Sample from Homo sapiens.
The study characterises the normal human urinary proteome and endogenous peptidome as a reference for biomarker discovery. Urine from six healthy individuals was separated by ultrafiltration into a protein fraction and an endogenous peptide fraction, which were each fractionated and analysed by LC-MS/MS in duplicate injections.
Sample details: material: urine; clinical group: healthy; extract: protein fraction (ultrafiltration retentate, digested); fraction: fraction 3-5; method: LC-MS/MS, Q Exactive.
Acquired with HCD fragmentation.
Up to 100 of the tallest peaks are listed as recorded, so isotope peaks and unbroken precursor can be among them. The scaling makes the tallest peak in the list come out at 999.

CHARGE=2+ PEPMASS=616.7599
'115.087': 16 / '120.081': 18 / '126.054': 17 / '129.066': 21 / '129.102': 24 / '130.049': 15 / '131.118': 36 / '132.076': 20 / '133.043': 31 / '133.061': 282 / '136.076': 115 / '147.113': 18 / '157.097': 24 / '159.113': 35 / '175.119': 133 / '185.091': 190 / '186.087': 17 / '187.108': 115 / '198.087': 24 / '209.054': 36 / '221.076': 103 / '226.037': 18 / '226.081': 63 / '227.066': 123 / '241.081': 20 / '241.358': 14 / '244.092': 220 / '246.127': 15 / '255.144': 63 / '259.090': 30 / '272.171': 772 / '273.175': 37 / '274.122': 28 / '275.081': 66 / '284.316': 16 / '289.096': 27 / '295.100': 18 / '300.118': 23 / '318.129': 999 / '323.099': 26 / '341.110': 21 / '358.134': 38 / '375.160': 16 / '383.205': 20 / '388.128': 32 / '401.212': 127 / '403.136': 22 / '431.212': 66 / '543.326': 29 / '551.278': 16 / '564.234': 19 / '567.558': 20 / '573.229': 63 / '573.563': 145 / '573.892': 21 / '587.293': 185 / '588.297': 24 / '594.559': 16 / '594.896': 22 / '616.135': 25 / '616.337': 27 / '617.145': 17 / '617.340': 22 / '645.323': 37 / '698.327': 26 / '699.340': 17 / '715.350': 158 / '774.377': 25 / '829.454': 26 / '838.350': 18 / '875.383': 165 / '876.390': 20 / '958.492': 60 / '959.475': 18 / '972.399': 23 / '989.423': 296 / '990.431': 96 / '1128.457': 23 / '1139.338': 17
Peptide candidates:
1) DQNC[+57.0215]QWEPR, 99%
Monoisotopic mass: 1231.5040 Da; Precursor mass error: +1.0 ppm; Share of listed intensity explained: 47%; From protein: Attractin (ATRN, O75882); Residues: 768-776; Protein's organism: Homo sapiens; Precursor neutral mass: 1231.505 Da
Assigned peaks:
272.17: y2+
989.42: y7+
244.09: b2+
587.29: y4+
875.38: y6+
715.35: y5+
175.12: y1+
401.21: y3+
227.07: b2-NH3+
990.43: y7+ isotope
275.08: int(NC[+57.0215])
226.08: b2-H2O+
255.14: y2-NH3+
358.13: b3+
273.18: y2+ isotope
133.04: imm(C(cam))
289.10: int(C[+57.0215]Q)
698.33: y5-NH3+
588.30: y4+ isotope
972.40: y7-NH3+
403.14: int(QNC[+57.0215])
341.11: b3-NH3+
383.21: y3-H2O+
876.39: y6+ isotope